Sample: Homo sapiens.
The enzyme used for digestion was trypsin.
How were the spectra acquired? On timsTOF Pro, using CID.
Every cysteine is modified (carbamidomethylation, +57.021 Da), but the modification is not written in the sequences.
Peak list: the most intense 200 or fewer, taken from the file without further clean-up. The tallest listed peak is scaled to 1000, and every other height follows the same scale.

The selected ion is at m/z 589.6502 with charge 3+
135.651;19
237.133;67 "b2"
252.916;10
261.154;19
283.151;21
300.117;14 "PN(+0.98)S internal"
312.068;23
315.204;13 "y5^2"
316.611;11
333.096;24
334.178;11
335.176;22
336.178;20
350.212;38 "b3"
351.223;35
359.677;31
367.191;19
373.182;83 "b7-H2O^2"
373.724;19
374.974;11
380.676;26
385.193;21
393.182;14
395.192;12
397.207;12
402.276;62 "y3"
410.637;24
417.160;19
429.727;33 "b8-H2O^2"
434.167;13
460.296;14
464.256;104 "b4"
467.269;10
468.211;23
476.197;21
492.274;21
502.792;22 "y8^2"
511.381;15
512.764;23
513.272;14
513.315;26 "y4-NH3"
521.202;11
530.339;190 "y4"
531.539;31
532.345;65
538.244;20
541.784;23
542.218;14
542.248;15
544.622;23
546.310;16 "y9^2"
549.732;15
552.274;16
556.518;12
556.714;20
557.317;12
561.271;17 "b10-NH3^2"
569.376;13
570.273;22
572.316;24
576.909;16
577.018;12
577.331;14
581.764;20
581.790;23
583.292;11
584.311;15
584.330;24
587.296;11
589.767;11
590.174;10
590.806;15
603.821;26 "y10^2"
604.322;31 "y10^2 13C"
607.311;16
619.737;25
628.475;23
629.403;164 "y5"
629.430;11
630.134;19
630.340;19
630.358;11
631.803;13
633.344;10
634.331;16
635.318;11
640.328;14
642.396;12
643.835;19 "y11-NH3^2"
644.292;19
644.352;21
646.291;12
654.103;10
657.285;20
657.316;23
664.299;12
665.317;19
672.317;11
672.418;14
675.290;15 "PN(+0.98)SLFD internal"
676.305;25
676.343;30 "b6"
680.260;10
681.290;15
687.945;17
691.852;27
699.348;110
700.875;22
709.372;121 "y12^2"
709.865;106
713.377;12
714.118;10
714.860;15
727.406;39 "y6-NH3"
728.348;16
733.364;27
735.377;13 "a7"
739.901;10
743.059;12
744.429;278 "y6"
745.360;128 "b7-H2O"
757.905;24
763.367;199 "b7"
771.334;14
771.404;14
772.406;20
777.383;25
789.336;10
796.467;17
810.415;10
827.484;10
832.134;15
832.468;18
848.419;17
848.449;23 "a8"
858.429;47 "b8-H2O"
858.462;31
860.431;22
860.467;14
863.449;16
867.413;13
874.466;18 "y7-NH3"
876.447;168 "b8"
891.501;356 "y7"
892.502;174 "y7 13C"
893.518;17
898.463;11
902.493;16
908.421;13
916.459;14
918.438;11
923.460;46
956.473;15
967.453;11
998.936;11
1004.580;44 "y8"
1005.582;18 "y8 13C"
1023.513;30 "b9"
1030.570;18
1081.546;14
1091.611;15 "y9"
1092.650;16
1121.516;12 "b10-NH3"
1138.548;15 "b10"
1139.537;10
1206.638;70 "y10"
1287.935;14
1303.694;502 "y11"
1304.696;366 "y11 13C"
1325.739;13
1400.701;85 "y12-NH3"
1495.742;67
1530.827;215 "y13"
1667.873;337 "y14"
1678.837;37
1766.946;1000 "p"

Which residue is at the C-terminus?
Residue: arginine (R).

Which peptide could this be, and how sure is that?
VHINPN(+0.98)SLFDVQVKR (prob. 99%)